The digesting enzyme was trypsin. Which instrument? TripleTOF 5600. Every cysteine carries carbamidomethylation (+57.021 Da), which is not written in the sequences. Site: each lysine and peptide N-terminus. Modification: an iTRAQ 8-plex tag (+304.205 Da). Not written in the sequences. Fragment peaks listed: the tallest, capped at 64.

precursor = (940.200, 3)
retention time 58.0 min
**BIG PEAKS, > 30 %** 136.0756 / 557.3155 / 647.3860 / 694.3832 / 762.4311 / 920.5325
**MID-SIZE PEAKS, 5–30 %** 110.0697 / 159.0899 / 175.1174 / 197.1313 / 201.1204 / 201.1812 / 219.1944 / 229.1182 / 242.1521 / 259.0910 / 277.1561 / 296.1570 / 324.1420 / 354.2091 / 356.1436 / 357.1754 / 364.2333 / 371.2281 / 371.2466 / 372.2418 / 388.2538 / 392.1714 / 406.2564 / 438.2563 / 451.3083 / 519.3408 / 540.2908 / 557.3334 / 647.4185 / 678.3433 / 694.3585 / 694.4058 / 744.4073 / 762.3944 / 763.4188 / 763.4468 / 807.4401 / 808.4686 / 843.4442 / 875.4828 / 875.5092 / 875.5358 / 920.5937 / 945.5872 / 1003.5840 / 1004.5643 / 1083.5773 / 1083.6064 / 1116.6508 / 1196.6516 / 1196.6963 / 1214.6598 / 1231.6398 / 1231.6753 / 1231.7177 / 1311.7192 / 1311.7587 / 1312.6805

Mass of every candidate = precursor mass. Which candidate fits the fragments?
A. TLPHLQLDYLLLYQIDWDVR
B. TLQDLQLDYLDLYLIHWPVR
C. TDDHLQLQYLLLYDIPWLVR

The answer is B. Count the b and y ions that match: 3 for A, 15 for B and 2 for C.

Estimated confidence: confident
Annotation:
- 110.0697: imm(H)
- 136.0756: imm(Y)
- 159.0899: imm(W)
- 175.1174: y1
- 201.1204: internal DL-CO
- 229.1182: internal DL
- 324.1420: internal HW
- 354.2091: y3-NH3
- 357.1754: internal LQD
- 364.2333: internal LIH
- 371.2466: y3
- 406.2564: b1
- 519.3408: b2
- 540.2908: y4-NH3
- 557.3155: y4
- 694.3832: y5
- 744.4073: b4-H2O
- 762.4311: b4
- 843.4442: y13-NH3++
- 875.5092: b5
- 920.5325: y7
- 1003.5840: b6
- 1083.6064: y8
- 1116.6508: b7
- 1196.6963: y9
- 1214.6598: b8-NH3
- 1231.6753: b8
- 1311.7192: y10